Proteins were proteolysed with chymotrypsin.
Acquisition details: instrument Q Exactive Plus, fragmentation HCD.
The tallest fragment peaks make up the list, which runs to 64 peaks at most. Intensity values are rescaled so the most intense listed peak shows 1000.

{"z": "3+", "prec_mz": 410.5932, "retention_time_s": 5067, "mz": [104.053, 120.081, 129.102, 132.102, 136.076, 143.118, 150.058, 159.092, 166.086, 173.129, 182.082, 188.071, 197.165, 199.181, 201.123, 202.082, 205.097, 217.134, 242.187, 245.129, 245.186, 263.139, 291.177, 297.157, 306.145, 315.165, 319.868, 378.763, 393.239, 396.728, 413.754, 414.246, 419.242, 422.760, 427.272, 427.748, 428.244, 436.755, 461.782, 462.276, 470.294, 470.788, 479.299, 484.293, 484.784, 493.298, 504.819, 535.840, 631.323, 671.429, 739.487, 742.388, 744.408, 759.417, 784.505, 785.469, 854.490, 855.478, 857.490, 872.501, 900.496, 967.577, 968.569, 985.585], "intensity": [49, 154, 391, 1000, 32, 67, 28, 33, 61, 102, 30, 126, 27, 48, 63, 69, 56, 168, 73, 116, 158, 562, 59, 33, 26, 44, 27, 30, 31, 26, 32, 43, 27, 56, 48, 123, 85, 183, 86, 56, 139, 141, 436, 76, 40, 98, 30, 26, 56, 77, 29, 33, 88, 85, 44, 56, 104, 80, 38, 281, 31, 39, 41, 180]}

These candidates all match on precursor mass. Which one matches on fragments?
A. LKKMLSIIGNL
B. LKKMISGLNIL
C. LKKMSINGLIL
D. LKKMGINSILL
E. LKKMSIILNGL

Candidate D. The b and y ion matches total 2 for A, 5 for B, 7 for C, 10 for D and 2 for E.

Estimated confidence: almost certain
What each peak is: [(104.053, "imm M"), (132.102, "y1"), (173.129, "SI-CO internal"), (201.123, "SI internal"), (202.082, "NS internal"), (242.187, "b2"), (245.186, "y2"), (297.157, "INS-H2O internal"), (315.165, "INS internal"), (393.239, "b7++"), (427.748, "b8-H2O++"), (428.244, "b8-NH3++"), (436.755, "b8++"), (484.293, "b4-NH3"), (484.784, "b9-NH3++"), (493.298, "b9++"), (671.429, "b6"), (785.469, "b7"), (854.490, "b8-H2O"), (855.478, "b8-NH3"), (872.501, "b8"), (967.577, "b9-H2O"), (985.585, "b9")]